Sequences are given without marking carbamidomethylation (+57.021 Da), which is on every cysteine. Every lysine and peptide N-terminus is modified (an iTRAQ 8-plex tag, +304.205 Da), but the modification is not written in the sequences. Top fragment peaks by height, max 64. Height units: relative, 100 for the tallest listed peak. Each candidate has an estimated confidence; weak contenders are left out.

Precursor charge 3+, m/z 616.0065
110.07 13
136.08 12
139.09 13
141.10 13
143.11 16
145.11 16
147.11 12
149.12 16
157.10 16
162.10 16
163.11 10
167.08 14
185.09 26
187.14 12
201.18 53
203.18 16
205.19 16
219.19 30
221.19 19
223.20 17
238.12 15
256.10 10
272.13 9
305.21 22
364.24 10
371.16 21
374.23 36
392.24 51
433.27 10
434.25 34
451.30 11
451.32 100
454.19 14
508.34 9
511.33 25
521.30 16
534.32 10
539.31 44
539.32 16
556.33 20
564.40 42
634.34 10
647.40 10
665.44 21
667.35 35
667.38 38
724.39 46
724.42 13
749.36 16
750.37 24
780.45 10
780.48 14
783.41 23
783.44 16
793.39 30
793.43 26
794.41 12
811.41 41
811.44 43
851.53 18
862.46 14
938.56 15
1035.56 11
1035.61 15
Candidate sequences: {"SFQGSPSADTLK": "99%"}
Elemental formula: C67[13C]14H132N20[15N]2O26 | Explained intensity: 40% | Measured neutral mass: 1844.998 Da | Order taken from the database: none
Identified fragments:
| m/z | ion |
|---|---|
| 305.21 | cleaved tag |
| 392.24 | b1 |
| 451.32 | y1 |
| 511.33 | a2 |
| 521.30 | b2-18 |
| 539.31 | b2 |
| 564.40 | y2 |
| 665.44 | y3 |
| 667.38 | b3 |
| 724.39 | b4 |
| 780.48 | y4 |
| 793.43 | b5-18 |
| 794.41 | b5-17 |
| 811.41 | b5 |
| 851.53 | y5 |
| 938.56 | y6 |
| 1035.61 | y7 |

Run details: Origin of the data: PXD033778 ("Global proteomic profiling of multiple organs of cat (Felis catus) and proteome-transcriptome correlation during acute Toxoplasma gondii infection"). Sample origin: Felis catus. Sample details: time: 7 days post-infection. The digesting enzyme was trypsin. MS/MS acquired on TripleTOF 5600.